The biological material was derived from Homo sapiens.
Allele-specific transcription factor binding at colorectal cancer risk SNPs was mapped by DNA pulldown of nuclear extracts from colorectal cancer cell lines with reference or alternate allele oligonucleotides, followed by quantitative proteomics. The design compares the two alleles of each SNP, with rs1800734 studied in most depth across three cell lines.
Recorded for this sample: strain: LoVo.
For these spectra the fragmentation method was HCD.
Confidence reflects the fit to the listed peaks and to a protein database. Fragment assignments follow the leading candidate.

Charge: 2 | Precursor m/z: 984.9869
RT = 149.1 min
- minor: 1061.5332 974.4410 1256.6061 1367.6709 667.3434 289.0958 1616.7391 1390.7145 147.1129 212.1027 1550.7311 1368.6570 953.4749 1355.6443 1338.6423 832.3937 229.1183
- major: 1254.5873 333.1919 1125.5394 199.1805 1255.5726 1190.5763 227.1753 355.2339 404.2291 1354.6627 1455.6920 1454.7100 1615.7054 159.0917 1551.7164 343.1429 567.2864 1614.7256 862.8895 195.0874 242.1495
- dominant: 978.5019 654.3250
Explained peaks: 147.1129 is y1 +K, 333.1919 is y2 +W, 404.2291 is y3 +A, 567.2864 is y4 +Y, 654.3250 is y5 +S, 978.5019 is y8 +PNI, 1125.5394 is y9 +M[Oxidation], 1254.5873 is y10 +E, 1367.6709 is y11 +I, 1454.7100 is y12 +S, 1614.7256 is y13 +C[Carbamidomethyl], 227.1753 is b2 +IL, 355.2339 is b3 +Q, 1190.5763 is y10-CH4SO, 1550.7311 is y13-CH4SO, 862.8895 is y14-H2O++, 974.4410 is b8-NH3, 199.1805 is a2, 212.1027 is int(PN), 242.1495 is int(LQ), 289.0958 is int(QC[Carbamidomethyl]), 159.0917 is Imm-W
Proposed peptides:
  ILQC[Carbamidomethyl]SIEM[Oxidation]PNISYAWK | near certain
Theoretical neutral mass: 1967.9485 Da
Bond coverage: 12 of 15
Protein: Nucleolar RNA helicase 2 (DDX21, Q9NR30)
Precursor neutral mass: 1967.959 Da